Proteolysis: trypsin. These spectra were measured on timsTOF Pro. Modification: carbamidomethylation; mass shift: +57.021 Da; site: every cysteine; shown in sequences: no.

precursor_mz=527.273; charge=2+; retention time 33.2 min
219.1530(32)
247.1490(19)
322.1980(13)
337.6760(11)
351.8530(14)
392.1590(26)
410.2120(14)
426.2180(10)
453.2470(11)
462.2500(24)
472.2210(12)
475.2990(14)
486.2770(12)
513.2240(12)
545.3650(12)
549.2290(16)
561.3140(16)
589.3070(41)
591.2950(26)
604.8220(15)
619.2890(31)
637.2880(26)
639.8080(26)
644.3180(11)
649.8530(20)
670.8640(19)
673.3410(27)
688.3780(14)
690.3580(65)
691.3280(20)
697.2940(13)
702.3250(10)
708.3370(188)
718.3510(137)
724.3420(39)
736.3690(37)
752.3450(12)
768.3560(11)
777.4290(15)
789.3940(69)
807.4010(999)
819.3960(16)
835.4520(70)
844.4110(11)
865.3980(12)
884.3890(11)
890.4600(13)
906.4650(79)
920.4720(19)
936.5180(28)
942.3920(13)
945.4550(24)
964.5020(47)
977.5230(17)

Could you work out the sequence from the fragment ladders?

For precursor m/z 527.273 and charge 2+: neutral mass 1052.531 Da.

y series, C-terminal end first, starting from the mass of water plus a proton (19.018):
y 637.2880: +618.2702 = residues not identified by this step
y 708.3370: +71.0490 = A
y 807.4010: +99.0640 = V
y 906.4650: +99.0640 = V
From the final y ion to the full peptide (MH+): 147.07 = F

Reading the b ions from the N-terminus, with a proton (1.007) as the start:
b2 247.1490: +246.1417 = possibly F + V (order not shown)
b 688.3780: +441.2290 = residues not identified by this step
b 835.4520: +147.0740 = F
b 964.5020: +129.0500 = E
Final b -> MH+ less water: 71.03 = A

b 688.3780 plus y 637.2880 differs from the neutral mass plus two protons by 271.12 = possibly D + R (order not shown)

These steps get as far as FVVA[271.12 Da]FEA, leaving the gaps open.

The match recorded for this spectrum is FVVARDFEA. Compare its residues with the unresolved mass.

271.12 = RD (calculated 271.128)
Its calculated mass is 1052.529 Da, and the precursor gives 1052.531.

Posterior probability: 99%
Fragment matches: a2 (219.1530), b2 (247.1490), y5-H2O (619.2890), y5 (637.2880), b6 (688.3780), y6 (708.3370), y7-H2O (789.3940), y7 (807.4010), b7 (835.4520), y8 (906.4650), b8 (964.5020)